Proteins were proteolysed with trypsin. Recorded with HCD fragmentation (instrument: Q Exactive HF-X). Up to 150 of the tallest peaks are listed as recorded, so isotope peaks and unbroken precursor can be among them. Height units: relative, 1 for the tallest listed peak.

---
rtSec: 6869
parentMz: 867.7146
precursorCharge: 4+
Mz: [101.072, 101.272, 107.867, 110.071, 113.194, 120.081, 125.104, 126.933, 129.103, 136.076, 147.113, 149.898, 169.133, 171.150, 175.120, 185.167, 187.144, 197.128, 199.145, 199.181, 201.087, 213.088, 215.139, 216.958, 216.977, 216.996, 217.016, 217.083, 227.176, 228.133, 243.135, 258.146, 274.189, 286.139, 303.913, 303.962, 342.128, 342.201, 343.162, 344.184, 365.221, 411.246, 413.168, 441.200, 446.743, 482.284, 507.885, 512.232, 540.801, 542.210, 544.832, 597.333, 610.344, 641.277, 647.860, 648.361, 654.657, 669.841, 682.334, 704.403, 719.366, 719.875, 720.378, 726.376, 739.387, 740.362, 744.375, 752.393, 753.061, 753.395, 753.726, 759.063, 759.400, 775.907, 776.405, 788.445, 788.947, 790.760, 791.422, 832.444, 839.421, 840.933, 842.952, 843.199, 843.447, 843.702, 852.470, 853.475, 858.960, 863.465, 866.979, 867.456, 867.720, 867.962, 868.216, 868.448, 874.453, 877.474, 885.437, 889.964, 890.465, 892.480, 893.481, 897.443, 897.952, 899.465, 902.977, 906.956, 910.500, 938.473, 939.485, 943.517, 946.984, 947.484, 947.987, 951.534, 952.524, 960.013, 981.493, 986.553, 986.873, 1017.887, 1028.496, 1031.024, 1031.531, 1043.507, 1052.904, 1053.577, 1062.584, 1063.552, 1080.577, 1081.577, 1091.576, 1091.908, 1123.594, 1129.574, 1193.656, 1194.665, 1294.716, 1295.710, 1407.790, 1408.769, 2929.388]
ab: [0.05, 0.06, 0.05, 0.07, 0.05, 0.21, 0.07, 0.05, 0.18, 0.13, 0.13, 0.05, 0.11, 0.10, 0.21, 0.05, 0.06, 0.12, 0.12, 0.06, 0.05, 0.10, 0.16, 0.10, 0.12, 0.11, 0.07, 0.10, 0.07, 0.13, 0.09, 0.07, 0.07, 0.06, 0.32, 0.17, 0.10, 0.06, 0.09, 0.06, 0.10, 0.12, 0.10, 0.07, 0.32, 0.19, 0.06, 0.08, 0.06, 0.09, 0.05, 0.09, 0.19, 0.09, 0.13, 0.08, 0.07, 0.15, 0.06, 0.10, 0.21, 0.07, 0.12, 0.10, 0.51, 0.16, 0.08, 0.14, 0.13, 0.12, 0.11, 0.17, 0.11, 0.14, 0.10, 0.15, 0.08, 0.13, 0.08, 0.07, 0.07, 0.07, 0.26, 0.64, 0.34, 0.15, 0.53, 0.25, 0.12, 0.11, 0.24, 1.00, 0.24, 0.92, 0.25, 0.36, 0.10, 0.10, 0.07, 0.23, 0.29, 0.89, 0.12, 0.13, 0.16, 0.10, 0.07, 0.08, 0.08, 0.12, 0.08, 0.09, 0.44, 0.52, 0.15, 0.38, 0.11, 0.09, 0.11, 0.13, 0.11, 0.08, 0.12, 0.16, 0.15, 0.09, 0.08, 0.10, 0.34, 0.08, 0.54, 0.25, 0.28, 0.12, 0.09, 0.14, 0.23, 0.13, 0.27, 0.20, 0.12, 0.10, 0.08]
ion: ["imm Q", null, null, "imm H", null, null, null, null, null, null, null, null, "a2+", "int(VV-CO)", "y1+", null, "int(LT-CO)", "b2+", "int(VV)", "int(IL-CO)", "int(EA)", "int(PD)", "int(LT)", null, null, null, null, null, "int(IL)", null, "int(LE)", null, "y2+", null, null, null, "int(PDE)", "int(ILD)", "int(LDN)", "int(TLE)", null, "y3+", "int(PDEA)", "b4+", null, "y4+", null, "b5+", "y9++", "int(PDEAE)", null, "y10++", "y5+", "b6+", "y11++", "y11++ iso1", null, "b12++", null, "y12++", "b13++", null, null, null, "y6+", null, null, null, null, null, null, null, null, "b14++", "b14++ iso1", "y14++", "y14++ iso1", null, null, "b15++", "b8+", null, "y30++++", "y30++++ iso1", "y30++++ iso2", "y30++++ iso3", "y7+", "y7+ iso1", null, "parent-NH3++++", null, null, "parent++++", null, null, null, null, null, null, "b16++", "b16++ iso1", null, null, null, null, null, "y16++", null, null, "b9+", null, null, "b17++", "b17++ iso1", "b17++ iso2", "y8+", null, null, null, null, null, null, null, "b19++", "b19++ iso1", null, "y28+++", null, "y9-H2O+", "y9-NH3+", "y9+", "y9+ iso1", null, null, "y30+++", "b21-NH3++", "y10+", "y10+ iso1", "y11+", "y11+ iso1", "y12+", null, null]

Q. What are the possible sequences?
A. VPDEAEVVVERDVILDNPALTLEVLEQAHVR [very high, 99%]